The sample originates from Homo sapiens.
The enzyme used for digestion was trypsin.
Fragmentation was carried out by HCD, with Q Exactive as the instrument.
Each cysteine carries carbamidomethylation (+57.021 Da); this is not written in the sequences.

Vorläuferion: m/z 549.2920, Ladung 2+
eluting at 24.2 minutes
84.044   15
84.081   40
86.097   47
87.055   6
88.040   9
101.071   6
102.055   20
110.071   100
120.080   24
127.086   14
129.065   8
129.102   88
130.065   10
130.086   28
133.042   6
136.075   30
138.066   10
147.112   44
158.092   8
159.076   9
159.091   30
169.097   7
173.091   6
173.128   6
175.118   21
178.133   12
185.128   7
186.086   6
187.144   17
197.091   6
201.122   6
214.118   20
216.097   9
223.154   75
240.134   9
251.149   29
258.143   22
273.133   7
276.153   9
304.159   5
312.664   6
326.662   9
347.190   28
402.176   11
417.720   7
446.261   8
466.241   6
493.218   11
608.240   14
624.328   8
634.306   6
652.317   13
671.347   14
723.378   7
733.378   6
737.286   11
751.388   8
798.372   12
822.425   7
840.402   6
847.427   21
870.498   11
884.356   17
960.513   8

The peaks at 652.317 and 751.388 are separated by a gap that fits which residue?
Delta = 99.071; match: valine (V) (residue mass 99.068).

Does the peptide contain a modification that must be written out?
No modifications to list.

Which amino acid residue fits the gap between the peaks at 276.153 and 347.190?
That is a gap of 71.037, so it matches alanine (A) (residue mass 71.037).

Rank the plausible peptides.
HINTWVAEK (firm, 99%)

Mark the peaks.
84.044 is E-H2O immonium; 84.081 is K-NH3 immonium; 86.097 is L/I immonium; 87.055 is N immonium; 102.055 is E immonium; 110.071 is H immonium; 129.102 is y(1)-H2O; 130.086 is y(1)-NH3; 147.112 is y(1); 159.091 is W immonium; 216.097 is int(NT); 223.154 is a(2); 251.149 is b(2); 258.143 is y(2)-H2O; 276.153 is y(2); 326.662 is b(5)++; 347.190 is y(3); 402.176 is int(NTW); 446.261 is y(4); 466.241 is b(4); 634.306 is b(5)-H2O; 652.317 is b(5); 733.378 is y(6); 751.388 is b(6); 822.425 is b(7); 847.427 is y(7); 960.513 is y(8)

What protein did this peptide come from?
Serpin B6 (SERPINB6, P35237), residues 133 to 141.

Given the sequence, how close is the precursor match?
Calculation gives m/z 549.2905, hence an error of +2.6 ppm.

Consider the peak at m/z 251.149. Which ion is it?
The peak at m/z 251.149 is assigned to b(2), which represents the first 2 residues (HI), charge 1+.